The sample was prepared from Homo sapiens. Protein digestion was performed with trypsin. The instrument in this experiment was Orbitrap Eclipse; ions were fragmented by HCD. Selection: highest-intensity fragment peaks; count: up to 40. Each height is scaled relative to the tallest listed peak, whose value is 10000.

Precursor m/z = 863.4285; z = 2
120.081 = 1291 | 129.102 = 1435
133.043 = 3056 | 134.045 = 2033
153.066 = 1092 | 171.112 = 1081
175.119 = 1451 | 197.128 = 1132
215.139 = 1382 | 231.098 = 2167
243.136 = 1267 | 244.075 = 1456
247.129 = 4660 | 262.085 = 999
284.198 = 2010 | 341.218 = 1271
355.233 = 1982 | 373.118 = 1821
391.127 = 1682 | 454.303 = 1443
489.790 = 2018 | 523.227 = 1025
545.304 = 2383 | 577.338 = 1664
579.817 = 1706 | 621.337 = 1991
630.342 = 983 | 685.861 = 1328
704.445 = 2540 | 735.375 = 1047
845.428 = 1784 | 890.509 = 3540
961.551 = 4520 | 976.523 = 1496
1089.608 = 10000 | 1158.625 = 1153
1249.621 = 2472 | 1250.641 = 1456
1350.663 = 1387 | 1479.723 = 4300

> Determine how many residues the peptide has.
Length: 16 residues.

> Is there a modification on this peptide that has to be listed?
Yes, it carries carbamidomethylation on C12.

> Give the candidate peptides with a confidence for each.
LGLAVIHGEAQC[+57.0215]TELD 0.99

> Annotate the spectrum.
133.043,immonium C(cam)
134.045,y1+
171.112,b2+
215.139,int EL-CO
231.098,int TE
243.136,int EL
244.075,int C[+57.0215]T-H2O
247.129,y2+
262.085,int C[+57.0215]T
284.198,b3+
341.218,int GLAV
355.233,b4+
373.118,int C[+57.0215]TE-H2O
391.127,int C[+57.0215]TE
454.303,b5+
545.304,b11++
704.445,b7+
890.509,b9+
961.551,b10+
1089.608,b11+
1249.621,b12+
1479.723,b14+

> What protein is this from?
Phosphoribosyl pyrophosphate synthase-associated protein 1 (PRPSAP1, Q14558), residues 193 to 208.